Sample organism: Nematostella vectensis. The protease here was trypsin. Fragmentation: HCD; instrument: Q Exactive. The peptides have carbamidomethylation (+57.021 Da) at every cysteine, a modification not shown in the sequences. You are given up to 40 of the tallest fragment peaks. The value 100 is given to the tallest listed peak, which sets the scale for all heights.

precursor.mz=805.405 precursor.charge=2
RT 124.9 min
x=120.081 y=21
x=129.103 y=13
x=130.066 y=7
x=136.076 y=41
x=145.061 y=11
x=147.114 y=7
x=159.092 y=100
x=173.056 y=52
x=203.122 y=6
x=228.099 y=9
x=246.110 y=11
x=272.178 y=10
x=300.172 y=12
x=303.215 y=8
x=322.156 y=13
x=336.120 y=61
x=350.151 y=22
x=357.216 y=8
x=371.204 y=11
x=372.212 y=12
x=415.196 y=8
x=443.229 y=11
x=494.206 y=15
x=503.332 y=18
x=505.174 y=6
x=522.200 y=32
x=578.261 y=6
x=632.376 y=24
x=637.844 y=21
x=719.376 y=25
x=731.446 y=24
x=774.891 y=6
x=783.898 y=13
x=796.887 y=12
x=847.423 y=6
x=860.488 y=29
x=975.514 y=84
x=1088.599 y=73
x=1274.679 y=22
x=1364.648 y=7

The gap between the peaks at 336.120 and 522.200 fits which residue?
The distance between the peaks is 186.080, which fits the residue mass of tryptophan (W), 186.079.

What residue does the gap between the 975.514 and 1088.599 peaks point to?
Gap of 113.085 observed, consistent with residue mass 113.084 for leucine or isoleucine (L/I).

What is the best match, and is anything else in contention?
[Carbamyl]-EYWLDEVESLRK - 0.90

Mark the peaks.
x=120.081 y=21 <?>
x=129.103 y=13 <y1-H2O>
x=130.066 y=7 <?>
x=136.076 y=41 <immonium Y>
x=145.061 y=11 <a1>
x=147.114 y=7 <y1>
x=159.092 y=100 <immonium W>
x=173.056 y=52 <b1>
x=203.122 y=6 <?>
x=228.099 y=9 <?>
x=246.110 y=11 <?>
x=272.178 y=10 <WL-CO internal>
x=300.172 y=12 <WL internal>
x=303.215 y=8 <y2>
x=322.156 y=13 <YW-CO internal>
x=336.120 y=61 <b2>
x=350.151 y=22 <YW internal>
x=357.216 y=8 <?>
x=371.204 y=11 <?>
x=372.212 y=12 <?>
x=415.196 y=8 <?>
x=443.229 y=11 <?>
x=494.206 y=15 <a3>
x=503.332 y=18 <y4>
x=505.174 y=6 <?>
x=522.200 y=32 <b3>
x=578.261 y=6 <YWLD internal>
x=632.376 y=24 <y5>
x=637.844 y=21 <y10^2>
x=719.376 y=25 <y11^2>
x=731.446 y=24 <y6>
x=774.891 y=6 <?>
x=783.898 y=13 <?>
x=796.887 y=12 <precursor-NH3^2>
x=847.423 y=6 <?>
x=860.488 y=29 <y7>
x=975.514 y=84 <y8>
x=1088.599 y=73 <y9>
x=1274.679 y=22 <y10>
x=1364.648 y=7 <?>

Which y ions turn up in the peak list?
y1, y2, y4, y5, y6, y7, y8, y9, y10 and y11.

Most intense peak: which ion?
m/z 159.092: immonium W, the immonium ion of tryptophan.

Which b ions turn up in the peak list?
b1, b2 and b3.

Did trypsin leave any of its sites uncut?
1 altogether: after R11.